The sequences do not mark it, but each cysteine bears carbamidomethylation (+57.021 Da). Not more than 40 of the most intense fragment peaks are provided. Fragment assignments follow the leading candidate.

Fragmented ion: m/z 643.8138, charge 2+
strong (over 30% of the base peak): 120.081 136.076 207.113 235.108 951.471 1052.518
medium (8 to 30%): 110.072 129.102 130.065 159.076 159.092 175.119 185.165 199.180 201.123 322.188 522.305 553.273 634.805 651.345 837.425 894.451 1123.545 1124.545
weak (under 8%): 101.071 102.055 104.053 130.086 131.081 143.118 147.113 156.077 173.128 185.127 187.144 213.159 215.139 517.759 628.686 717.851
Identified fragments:
| m/z | ion |
|---|---|
| 136.076 | Y immonium |
| 207.113 | a2 |
| 120.081 | F immonium |
| 235.108 | b2 |
| 1052.518 | y9 |
| 951.471 | y8 |
| 651.345 | y5 |
| 159.092 | W immonium |
| 837.425 | y6 |
| 894.451 | y7 |
| 522.305 | y4 |
| 175.119 | y1 |
| 1124.545 | y10+i |
| 201.123 | internal TV |
| 1123.545 | y10 |
| 159.076 | internal TG |
| 553.273 | y10-18^2 |
| 322.188 | y2 |
| 634.805 | parent-18^2 |
| 173.128 | internal TV-28 |
| 131.081 | internal TG-28 |
| 102.055 | E immonium |
| 517.759 | y9-18^2 |
Peptide: YATGGWETVFR
Match confidence: 99%
Not ruled out: none in contention
PTMs: none
Chemical formula: C60H83N15O17
Calculated monoisotopic mass: 1285.6091 Da
Mass error: +3.0 ppm
Matched intensity: 80%
Neutral mass: 1285.613 Da
Order taken from the database: T8-V9

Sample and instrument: Species: Homo sapiens. Recorded for this sample: material: formalin-fixed paraffin-embedded tumor tissue; clinical group: diffuse large B-cell lymphoma; mixed: patient tumor and super-SILAC cell line standard; extract: tryptic peptides, strong anion exchange fractionation. The proteins had been digested by trypsin. The spectra were recorded with HCD fragmentation.